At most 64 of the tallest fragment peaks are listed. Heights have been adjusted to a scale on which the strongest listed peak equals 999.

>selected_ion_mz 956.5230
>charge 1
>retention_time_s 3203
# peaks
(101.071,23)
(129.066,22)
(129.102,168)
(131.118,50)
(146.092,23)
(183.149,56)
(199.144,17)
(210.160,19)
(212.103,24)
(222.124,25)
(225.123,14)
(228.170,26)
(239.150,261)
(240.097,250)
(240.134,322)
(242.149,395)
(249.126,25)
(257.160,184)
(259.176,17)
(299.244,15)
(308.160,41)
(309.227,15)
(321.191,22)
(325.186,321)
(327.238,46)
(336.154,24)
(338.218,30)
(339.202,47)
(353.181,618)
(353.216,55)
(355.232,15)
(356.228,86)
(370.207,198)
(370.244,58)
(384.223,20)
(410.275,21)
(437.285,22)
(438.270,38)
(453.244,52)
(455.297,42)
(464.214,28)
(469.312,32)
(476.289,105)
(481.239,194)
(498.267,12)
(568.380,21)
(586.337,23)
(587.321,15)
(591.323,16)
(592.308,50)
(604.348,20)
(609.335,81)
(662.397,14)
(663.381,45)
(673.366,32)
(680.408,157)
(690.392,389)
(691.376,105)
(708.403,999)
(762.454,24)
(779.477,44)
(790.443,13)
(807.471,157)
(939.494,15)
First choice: [Gln->pyro-Glu]-QQIQKVVM [very high]
Molecular formula: C42H73N11O12S
Monoisotopic mass: 955.5161 Da
Error: -0.4 ppm
Bond coverage: 6 of 7
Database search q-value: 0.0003
From protein: Eukaryotic initiation factor 4A-I (EIF4A1, P60842)
Position in protein: 114-121
Taxon: Homo sapiens
Order taken from the database: Q1-Q2
Labelled peaks: imm(Q) 101.07, int VV 199.14, a2 212.10, int KV 228.17, b2 240.10, int QI 242.15, y2 249.13, int QK 257.16, a3 325.19, int KVV 327.24, b3 353.18, int QKV 356.23, int QIQ 370.21, int IQK 370.24, a4 453.24, int QKVV 455.30, b4-NH3 464.21, int IQKV 469.31, y4 476.29, b4 481.24, y5-NH3 587.32, b5-H2O 591.32, b5-NH3 592.31, y5 604.35, b5 609.34, a6 680.41, b6-H2O 690.39, b6-NH3 691.38, b6 708.40, a7 779.48, b7-NH3 790.44, b7 807.47, precursor-NH3 939.49

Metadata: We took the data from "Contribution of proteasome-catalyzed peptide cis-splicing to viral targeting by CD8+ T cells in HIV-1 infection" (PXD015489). The sample was prepared from Homo sapiens. Conditions of this sample: strain: C8166; material: T cell line cells; treatment: uninfected; extract: HLA class I-bound peptides (W6/32 immunoprecipitation). The peptides under study were measured in the absence of a protease digestion step. The mass spectrometer used for acquisition was Orbitrap Fusion Lumos.